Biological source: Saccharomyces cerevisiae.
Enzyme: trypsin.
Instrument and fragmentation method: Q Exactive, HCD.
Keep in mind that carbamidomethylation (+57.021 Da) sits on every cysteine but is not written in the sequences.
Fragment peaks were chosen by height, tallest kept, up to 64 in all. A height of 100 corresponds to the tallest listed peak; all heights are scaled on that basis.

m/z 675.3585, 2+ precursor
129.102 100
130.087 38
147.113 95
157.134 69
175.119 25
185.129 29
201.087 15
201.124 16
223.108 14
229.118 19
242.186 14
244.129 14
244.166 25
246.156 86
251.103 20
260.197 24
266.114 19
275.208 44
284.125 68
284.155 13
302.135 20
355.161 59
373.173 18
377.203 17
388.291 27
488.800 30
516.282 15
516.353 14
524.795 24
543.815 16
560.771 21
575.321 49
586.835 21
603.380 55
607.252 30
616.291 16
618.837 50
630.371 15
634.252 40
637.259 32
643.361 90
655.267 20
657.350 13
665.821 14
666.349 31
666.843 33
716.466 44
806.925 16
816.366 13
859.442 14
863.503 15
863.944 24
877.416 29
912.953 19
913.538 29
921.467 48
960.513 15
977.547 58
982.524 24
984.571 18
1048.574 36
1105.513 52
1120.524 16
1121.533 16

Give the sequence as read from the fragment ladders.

The precursor appears at m/z 675.3585 with charge 2+; its neutral mass is 1348.702 Da.

y ladder as read from the C-terminus, with water plus a proton (19.018) as the base:
y1 147.113: +128.095 = K
y2 275.208: +128.095 = K
y3 388.291: +113.083 = L/I
y4 516.353: +128.062 = Q
y5 603.380: +87.027 = S
y6 716.466: +113.086 = L/I
y7 863.503: +147.037 = M(+15.99)
y8 977.547: +114.044 = N
y9 1048.574: +71.027 = A
Between the last y ion and the whole peptide (MH+): 301.14 = a stretch that the mass alone does not identify

The b series is read from the N-terminus and starts from a proton (1.007):
b2 201.087: +200.080 = maybe A + E; order not shown
b3 302.135: +101.048 = T
b4 373.173: +71.038 = A
b6 634.252: +261.079 = maybe C(+57.02) + T, or M(+15.99) + N; order not shown

Reading, N- to C-terminus: {200.080}TANM(+15.99)LSQLKK (unresolved stretches are given as masses). L is written for L/I.

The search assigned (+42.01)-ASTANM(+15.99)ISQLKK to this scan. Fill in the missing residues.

Gap 200.080 -> (+42.01)-AS (200.080)
Peptide mass: 1348.702 Da (calculated).

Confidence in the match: almost certain
Matched peaks:
147.11 → y1
275.21 → y2
388.29 → y3
516.35 → y4
603.38 → y5
716.47 → y6
863.50 → y7
977.55 → y8
1048.57 → y9
524.80 → y9++
575.32 → y10++
618.84 → y11++
201.09 → b2
302.14 → b3
373.17 → b4
634.25 → b6
129.10 → y1-H2O
130.09 → y1-NH3
960.51 → y8-NH3
516.28 → y9-NH3++
586.84 → y11-CH4SO++
284.13 → b3-H2O
355.16 → b4-H2O
816.37 → b8-H2O
643.36 → p-CH4SO++
666.35 → p-H2O++
666.84 → p-NH3++
201.12 → internal-IS
242.19 → internal-LK